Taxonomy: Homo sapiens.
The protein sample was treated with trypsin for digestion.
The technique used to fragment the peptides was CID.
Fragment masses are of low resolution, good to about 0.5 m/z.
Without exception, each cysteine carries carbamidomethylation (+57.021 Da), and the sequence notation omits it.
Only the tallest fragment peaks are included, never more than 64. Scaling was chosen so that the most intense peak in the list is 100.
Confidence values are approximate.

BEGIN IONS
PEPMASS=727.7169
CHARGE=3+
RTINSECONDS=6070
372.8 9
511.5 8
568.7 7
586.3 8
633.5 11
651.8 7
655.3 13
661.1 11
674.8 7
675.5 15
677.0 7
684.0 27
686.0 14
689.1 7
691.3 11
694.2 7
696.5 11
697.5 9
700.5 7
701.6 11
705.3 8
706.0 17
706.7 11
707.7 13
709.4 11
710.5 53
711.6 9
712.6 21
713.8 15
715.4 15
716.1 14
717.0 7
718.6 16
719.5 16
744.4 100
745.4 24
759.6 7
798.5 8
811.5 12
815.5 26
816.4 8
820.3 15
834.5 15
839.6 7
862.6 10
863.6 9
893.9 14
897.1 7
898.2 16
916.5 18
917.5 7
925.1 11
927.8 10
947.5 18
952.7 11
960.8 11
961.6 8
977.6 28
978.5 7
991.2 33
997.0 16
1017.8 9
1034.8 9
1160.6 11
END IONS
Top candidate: LSWAKPQPLN(deam)ETAPSNLWK
Posterior probability: 0.95
PTMs: deamidation on N10 | Calculated monoisotopic mass: 2180.1266 Da | Matched intensity: 48% | Cleavages seen: 12 of 18 | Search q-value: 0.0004 | Taxon: Homo sapiens | Measured neutral mass: 2180.129 Da | Stretches of unproven order: P6-Q7, P8-L9, P14-L17, W18-K19
Annotation: 744.4 = y(6)+, 372.8 = y(6)++, 815.5 = y(7)+ +A, 916.5 = y(8)+ +T, 1160.6 = y(10)+ +N(deam)E, 686.0 = y(12)++ +PL, 862.6 = y(15)++ +KPQ, 898.2 = y(16)++ +A, 991.2 = y(17)++ +W, 1034.8 = y(18)++ +S, 586.3 = b(5)+, 511.5 = b(9)++, 568.7 = b(10)++ +N(deam), 633.5 = b(11)++ +E, 684.0 = b(12)++ +T, 925.1 = b(17)++, 677.0 = y(12)-H2O++, 674.8 = b(12)-H2O++, 710.5 = b(13)-H2O++, 811.5 = b(7)+ or b(15)++, 745.4 = y(6)+ 13C, 816.4 = y(7)+ 13C, 917.5 = y(8)+ 13C